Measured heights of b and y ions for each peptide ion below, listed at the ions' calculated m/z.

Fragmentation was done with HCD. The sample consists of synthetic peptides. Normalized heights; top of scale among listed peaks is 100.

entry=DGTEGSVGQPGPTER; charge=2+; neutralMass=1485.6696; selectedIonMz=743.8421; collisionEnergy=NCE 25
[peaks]
175.119 : 2 = y1, 274.103 : 4 = b3, 304.162 : 1 = y2, 403.146 : 3 = b4, 460.167 : 2 = b5, 502.262 : 5 = y4,
547.199 : 4 = b6, 559.283 : 4 = y5, 607.294 : 4 = y12 2+, 646.268 : 7 = b7, 656.336 : 100 = y6, 657.818 : 1 = y13 2+,
703.289 : 3 = b8, 784.395 : 8 = y7, 831.348 : 16 = b9, 841.416 : 52 = y8, 940.485 : 14 = y9, 985.422 : 1 = b11,
1027.517 : 9 = y10, 1084.538 : 18 = y11, 1213.581 : 4 = y12
//

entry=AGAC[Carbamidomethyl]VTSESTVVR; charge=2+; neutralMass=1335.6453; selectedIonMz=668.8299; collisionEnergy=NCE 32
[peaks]
129.066 : 5 = b2, 175.119 : 7 = y1, 200.103 : 8 = b3, 274.187 : 4 = y2, 360.134 : 15 = b4, 373.256 : 3 = y3,
459.202 : 4 = b5, 474.303 : 3 = y4, 561.336 : 14 = y5, 569.282 : 2 = y10 2+, 690.378 : 12 = y6, 777.410 : 34 = y7,
878.458 : 100 = y8, 977.526 : 34 = y9, 1137.557 : 7 = y10
//

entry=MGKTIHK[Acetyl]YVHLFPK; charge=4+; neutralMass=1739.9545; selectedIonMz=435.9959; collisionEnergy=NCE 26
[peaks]
147.113 : 5 = y1, 189.069 : 2 = b2, 244.166 : 22 = y2, 321.192 : 4 = y5 2+, 334.681 : 1 = b6 2+, 391.234 : 8 = y3,
404.229 : 11 = y9 3+, 413.222 : 7 = b10 3+, 419.734 : 6 = b7 2+, 441.924 : 1 = y10 3+, 450.917 : 2 = b11 3+, 452.258 : 1 = y7 2+,
475.606 : 4 = y11 3+, 499.939 : 3 = b12 3+, 504.318 : 7 = y4, 518.305 : 8 = y12 3+, 537.311 : 100 = y8 2+, 550.800 : 3 = b9 2+,
605.840 : 16 = y9 2+, 619.329 : 13 = b10 2+, 641.377 : 5 = y5, 662.382 : 8 = y10 2+, 675.871 : 8 = b11 2+, 712.906 : 19 = y11 2+,
740.445 : 3 = y6, 749.405 : 5 = b12 2+, 903.509 : 3 = y7
//

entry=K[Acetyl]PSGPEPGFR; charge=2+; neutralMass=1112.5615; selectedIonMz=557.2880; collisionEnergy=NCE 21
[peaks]
175.119 : 4 = y1, 268.166 : 65 = b2, 355.198 : 30 = b3, 412.219 : 28 = b4, 423.709 : 5 = y8 2+, 472.235 : 89 = y9 2+,
476.262 : 70 = y4, 638.314 : 64 = b6, 702.357 : 50 = y6, 759.378 : 38 = y7, 846.410 : 100 = y8, 939.457 : 5 = b9,
943.463 : 64 = y9
//

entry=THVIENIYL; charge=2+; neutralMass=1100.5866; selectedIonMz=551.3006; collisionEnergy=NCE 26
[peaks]
132.102 : 12 = y1, 239.114 : 4 = b2, 295.165 : 56 = y2, 338.182 : 9 = b3, 347.680 : 5 = b6 2+, 404.222 : 6 = b7 2+,
451.266 : 7 = b4, 580.309 : 7 = b5, 694.352 : 60 = b6, 807.436 : 100 = b7, 970.499 : 9 = b8
//

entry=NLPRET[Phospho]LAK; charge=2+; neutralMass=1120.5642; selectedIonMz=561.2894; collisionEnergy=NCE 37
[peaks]
147.113 : 100 = y1, 218.150 : 59 = y2, 228.134 : 31 = b2, 325.187 : 4 = b3, 331.234 : 12 = y3, 447.726 : 9 = y7 2+,
481.288 : 9 = b4, 610.331 : 16 = b5, 791.345 : 3 = b6, 894.444 : 26 = y7, 975.466 : 4 = b8
//